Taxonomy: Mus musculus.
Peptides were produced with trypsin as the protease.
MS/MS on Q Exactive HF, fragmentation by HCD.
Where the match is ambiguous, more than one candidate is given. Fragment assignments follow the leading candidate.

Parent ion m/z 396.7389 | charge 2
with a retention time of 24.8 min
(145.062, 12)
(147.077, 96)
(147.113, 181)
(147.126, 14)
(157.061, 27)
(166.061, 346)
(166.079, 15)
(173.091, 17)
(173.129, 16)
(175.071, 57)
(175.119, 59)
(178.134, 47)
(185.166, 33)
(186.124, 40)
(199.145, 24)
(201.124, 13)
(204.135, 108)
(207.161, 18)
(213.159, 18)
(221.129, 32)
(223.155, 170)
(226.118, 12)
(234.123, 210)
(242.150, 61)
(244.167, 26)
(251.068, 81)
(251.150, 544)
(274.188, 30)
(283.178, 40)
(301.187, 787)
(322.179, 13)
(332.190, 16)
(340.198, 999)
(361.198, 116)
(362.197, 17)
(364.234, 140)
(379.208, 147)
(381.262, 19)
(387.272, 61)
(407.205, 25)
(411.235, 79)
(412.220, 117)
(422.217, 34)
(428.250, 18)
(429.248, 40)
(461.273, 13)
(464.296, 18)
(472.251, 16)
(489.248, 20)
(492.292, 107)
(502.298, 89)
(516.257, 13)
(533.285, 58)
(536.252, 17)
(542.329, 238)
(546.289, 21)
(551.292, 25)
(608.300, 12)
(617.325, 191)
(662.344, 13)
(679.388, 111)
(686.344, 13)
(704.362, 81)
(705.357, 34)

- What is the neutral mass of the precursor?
  Applying (m/z − 1.00728) × 2 yields 791.463 Da.

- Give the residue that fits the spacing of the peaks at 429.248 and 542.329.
  The spacing of 113.081 matches leucine or isoleucine (L/I), whose residue mass is 113.084.

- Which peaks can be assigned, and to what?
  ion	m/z
y1	147.113
y2	204.135
y3	301.187
y4	429.248
y5	542.329
y6	679.388
y6++	340.198
b2	251.150
b3	364.234
b4	492.292
y2-H2O	186.124
y3-H2O	283.178
y4-H2O	411.235
y4-NH3	412.220
a2	223.155
a4	464.296
int QP	226.118
int LQ	242.150
int HLQ	379.208

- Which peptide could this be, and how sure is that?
  IHLQPGK
ID confidence: firm

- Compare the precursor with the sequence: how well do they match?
  The m/z calculates to 396.7400, so the error is -2.7 ppm.

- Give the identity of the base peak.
  m/z 340.198 = y6++; the last 6 residues (HLQPGK), charge 2+.

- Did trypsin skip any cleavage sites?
  The peptide contains none.

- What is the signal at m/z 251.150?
  m/z 251.150 = b2; the first 2 residues (IH), charge 1+.